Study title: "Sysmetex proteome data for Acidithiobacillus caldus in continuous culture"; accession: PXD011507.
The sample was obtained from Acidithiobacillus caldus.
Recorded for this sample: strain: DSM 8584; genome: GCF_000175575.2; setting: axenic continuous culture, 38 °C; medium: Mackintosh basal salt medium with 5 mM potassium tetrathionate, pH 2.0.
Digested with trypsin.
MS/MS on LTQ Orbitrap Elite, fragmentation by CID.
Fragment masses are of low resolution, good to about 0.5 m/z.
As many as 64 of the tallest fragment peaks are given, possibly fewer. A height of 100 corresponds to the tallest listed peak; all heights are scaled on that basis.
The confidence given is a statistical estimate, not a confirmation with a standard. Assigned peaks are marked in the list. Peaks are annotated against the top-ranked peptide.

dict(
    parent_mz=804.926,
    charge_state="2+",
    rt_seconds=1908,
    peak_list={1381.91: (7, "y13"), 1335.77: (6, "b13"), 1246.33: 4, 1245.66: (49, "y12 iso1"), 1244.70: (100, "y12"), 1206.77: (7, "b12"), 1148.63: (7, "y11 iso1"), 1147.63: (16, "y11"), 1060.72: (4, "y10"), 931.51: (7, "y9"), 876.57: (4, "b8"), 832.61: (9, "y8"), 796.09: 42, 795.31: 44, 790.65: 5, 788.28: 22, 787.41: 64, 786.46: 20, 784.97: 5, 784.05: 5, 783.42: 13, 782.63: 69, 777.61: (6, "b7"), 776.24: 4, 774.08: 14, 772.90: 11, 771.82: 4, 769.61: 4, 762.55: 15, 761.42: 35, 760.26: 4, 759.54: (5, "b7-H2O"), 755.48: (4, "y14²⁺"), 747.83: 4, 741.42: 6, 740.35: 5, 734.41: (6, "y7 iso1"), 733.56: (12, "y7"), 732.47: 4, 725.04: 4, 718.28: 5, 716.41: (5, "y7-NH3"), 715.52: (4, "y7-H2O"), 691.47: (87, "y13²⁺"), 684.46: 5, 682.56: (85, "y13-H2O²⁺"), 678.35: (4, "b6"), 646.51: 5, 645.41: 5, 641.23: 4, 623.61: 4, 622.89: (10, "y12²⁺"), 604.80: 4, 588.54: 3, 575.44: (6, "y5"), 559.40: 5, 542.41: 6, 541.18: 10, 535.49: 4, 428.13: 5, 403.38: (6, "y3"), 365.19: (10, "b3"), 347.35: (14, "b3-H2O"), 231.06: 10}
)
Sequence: VKHPSEVVSAGDEVR
Est. probability: 0.99
Elemental formula: C68H113N21O24
Calculated mass: 1607.8267 Da
Cleavages seen: 11 of 14
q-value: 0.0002
Source protein: 30S ribosomal protein S1 (BAE27_06585, A0A1E7YN56)
Protein positions: 237-251
Organism: Acidithiobacillus caldus
Measured neutral mass: 1607.837 Da
Order not fixed by the main ion series: S9-A10, G11-D12, V14-R15